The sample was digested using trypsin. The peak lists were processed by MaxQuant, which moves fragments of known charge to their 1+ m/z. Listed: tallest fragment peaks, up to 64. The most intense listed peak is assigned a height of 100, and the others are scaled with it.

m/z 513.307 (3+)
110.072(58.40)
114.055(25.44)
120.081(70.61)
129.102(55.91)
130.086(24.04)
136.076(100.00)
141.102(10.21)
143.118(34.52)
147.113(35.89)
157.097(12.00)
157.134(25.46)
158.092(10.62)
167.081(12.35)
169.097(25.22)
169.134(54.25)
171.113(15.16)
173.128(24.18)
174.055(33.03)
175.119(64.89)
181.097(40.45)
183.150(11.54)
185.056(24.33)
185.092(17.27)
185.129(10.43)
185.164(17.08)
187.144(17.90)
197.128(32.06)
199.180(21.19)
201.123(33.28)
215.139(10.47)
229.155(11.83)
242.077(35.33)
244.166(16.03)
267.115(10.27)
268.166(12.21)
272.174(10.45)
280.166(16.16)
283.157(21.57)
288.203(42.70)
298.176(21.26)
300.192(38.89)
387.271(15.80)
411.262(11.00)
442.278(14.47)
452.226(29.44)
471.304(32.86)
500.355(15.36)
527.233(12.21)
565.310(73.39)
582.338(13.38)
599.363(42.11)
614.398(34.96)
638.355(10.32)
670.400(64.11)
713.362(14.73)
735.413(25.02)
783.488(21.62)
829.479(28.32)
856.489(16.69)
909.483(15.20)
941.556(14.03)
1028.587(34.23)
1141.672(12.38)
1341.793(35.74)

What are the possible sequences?
VPSLISSAIAQARPK
Chance of being right: 99%
Also possible: nothing close

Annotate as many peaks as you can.
670.400 [y6] | 129.102 [y1-H2O] | 169.134 [a2] | 599.363 [y5] | 147.113 [y1] | 1341.793 [y13] | 1028.587 [y10] | 471.304 [y4] | 197.128 [b2] | 130.086 [y1-NH3] | 783.488 [y7] | 298.176 [internal PSL] | 280.166 [internal PSL-H2O] | 244.166 [y2] | 941.556 [y9] | 582.338 [y5-NH3] | 1141.672 [y11] | 411.262 [internal PSLI]

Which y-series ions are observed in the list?
y1, y2, y4, y5, y6, y7, y9, y10, y11 and y13.